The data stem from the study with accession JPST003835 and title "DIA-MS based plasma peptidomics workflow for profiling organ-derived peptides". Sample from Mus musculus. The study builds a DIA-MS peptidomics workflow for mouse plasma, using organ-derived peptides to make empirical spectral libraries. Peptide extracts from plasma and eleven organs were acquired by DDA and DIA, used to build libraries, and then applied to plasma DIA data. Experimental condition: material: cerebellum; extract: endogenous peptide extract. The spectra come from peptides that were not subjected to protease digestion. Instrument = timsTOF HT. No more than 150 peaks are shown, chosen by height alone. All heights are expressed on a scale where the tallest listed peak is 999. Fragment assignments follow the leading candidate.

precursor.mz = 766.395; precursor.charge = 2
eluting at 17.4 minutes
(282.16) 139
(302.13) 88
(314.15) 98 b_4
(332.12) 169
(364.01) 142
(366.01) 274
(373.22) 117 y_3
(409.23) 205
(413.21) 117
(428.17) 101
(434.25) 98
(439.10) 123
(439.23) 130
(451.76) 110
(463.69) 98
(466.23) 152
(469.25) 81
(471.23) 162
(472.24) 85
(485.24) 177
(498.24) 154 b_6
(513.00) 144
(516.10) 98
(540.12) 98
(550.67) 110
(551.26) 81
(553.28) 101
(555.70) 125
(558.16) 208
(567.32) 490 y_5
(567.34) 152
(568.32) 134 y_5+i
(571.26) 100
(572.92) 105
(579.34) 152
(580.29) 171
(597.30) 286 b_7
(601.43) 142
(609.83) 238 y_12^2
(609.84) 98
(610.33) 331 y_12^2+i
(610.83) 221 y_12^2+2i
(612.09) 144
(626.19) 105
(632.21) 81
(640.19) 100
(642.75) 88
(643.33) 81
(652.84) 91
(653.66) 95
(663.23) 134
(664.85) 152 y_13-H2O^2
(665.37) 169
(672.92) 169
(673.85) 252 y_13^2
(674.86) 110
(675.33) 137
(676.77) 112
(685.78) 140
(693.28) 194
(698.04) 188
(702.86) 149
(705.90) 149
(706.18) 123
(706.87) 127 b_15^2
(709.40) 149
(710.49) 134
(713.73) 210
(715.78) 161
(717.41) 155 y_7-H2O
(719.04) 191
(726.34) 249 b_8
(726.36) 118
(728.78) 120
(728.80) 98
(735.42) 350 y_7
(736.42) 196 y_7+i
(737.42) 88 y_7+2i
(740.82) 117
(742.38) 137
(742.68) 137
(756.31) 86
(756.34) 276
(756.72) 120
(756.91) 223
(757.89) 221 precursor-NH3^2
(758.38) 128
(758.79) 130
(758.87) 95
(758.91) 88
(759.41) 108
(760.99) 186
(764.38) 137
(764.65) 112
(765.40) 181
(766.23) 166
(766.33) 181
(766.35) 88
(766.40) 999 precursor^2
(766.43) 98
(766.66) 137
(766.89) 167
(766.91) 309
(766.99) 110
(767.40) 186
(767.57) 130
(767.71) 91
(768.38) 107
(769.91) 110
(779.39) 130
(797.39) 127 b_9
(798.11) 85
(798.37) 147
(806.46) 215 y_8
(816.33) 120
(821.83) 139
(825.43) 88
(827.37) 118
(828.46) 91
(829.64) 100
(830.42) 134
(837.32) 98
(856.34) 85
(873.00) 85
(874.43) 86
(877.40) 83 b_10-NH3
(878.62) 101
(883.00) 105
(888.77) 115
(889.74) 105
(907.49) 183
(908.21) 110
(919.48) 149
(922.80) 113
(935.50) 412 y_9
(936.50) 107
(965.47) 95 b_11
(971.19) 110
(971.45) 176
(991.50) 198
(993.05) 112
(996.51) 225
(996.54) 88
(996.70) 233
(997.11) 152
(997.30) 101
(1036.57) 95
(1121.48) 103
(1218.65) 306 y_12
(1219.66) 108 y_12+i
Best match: GGAQPSVEAPAPPRPT (confidence 99%)
PTMs: none
Elemental formula: C66H106N20O22
Monoisotopic mass: 1530.7791 Da
Matched intensity: 27%
Backbone bonds with an ion: 9 of 15
Source protein: Mitochondrial glutamate carrier 1 (Slc25a22, Q9D6M3)
Protein positions: 154-169
Taxon: Mus musculus
Precursor neutral mass: 1530.775 Da
Residues the ladder does not order: G1-A3, P5-S6, P10-A11, R14-P15